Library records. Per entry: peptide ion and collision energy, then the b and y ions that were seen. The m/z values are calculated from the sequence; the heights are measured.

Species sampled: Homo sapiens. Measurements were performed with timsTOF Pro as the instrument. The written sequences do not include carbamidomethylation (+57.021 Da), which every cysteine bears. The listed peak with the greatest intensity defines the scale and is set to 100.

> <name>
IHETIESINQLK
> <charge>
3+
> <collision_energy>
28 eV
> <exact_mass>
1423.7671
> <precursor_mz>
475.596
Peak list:
> 251.150 (rel. int. 75) <b2>
> 362.187 (rel. int. 45) <b6^2+>
> 380.193 (rel. int. 40) <b3>
> 388.255 (rel. int. 18) <y3>
> 481.241 (rel. int. 100) <b4>
> 502.298 (rel. int. 75) <y4>
> 594.325 (rel. int. 73) <b5>
> 615.382 (rel. int. 50) <y5>
> 702.414 (rel. int. 85) <y6>
> 723.367 (rel. int. 47) <b6>
> 810.399 (rel. int. 37) <b7>
> 831.457 (rel. int. 89) <y7>

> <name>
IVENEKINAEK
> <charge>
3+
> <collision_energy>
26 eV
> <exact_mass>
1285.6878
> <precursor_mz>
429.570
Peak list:
> 213.160 (rel. int. 100) <b2>
> 276.155 (rel. int. 64) <y2>
> 347.193 (rel. int. 29) <y3>
> 461.235 (rel. int. 32) <y4>
> 473.254 (rel. int. 25) <y8^2+>
> 537.775 (rel. int. 42) <y9^2+>
> 574.320 (rel. int. 35) <y5>
> 587.309 (rel. int. 52) <y10^2+>
> 702.414 (rel. int. 21) <y6>
> 713.383 (rel. int. 21) <b6>
> 831.457 (rel. int. 85) <y7>
> 945.500 (rel. int. 34) <y8>
> 1074.543 (rel. int. 4) <y9>

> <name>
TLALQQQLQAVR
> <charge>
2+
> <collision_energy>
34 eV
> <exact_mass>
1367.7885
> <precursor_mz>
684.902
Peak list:
> 215.139 (rel. int. 39) <b2>
> 274.187 (rel. int. 59) <y2>
> 286.176 (rel. int. 52) <b3>
> 345.224 (rel. int. 74) <y3>
> 399.260 (rel. int. 35) <b4>
> 473.283 (rel. int. 86) <y4>
> 527.319 (rel. int. 29) <b5>
> 586.367 (rel. int. 82) <y5>
> 655.377 (rel. int. 54) <b6>
> 714.426 (rel. int. 38) <y6>
> 783.436 (rel. int. 49) <b7>
> 842.484 (rel. int. 100) <y7>
> 896.520 (rel. int. 32) <b8>
> 970.543 (rel. int. 35) <y8>
> 1083.627 (rel. int. 33) <y9>
> 1095.616 (rel. int. 38) <b10>
> 1154.664 (rel. int. 36) <y10>

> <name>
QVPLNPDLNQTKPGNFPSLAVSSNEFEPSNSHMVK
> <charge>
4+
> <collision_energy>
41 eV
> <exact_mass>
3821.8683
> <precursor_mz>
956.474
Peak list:
> 228.134 (rel. int. 75) <b2>
> 325.187 (rel. int. 66) <b3>
> 438.271 (rel. int. 55) <b4>
> 450.224 (rel. int. 42) <y8^2+>
> 802.388 (rel. int. 78) <y7>
> 899.440 (rel. int. 48) <y8>
> 938.449 (rel. int. 100) <y17^2+>
> 1028.483 (rel. int. 30) <y9>

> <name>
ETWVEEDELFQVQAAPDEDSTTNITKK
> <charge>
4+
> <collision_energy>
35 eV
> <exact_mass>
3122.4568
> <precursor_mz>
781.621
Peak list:
> 275.208 (rel. int. 30) <y2>
> 376.255 (rel. int. 50) <y3>
> 417.177 (rel. int. 52) <b3>
> 516.245 (rel. int. 40) <b4>
> 603.382 (rel. int. 33) <y5>
> 626.307 (rel. int. 30) <y11^2+>
> 645.288 (rel. int. 21) <b5>
> 674.833 (rel. int. 42) <y12^2+>
> 704.430 (rel. int. 43) <y6>
> 710.352 (rel. int. 100) <y13^2+>
> 745.870 (rel. int. 58) <y14^2+>
> 774.330 (rel. int. 27) <b6>
> 809.900 (rel. int. 46) <y15^2+>
> 859.434 (rel. int. 55) <y16^2+>
> 889.357 (rel. int. 44) <b7>
> 892.510 (rel. int. 28) <y8>
> 923.463 (rel. int. 36) <y17^2+>
> 996.997 (rel. int. 38) <y18^2+>
> 1007.537 (rel. int. 21) <y9>
> 1018.400 (rel. int. 71) <b8>
> 1053.539 (rel. int. 5) <y19^2+>
> 1118.061 (rel. int. 23) <y20^2+>
> 1131.484 (rel. int. 4) <b9>
> 1251.606 (rel. int. 47) <y11>
> 1348.659 (rel. int. 28) <y12>
> 1354.151 (rel. int. 69) <y24^2+>

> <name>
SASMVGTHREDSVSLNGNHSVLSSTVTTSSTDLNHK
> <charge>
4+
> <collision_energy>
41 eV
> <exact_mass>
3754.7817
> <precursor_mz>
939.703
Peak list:
> 246.108 (rel. int. 56) <b3>
> 377.149 (rel. int. 40) <b4>
> 398.215 (rel. int. 43) <y3>
> 451.222 (rel. int. 84) <y8^2+>
> 501.746 (rel. int. 94) <y9^2+>
> 552.270 (rel. int. 100) <y10^2+>
> 629.778 (rel. int. 62) <b12^2+>
> 679.312 (rel. int. 80) <b13^2+>
> 722.828 (rel. int. 82) <b14^2+>
> 814.405 (rel. int. 67) <y7>
> 901.437 (rel. int. 8) <y8>
> 957.482 (rel. int. 62) <y18^2+>
> 1002.485 (rel. int. 38) <y9>
> 1103.533 (rel. int. 66) <y10>
> 1183.561 (rel. int. 43) <b23^2+>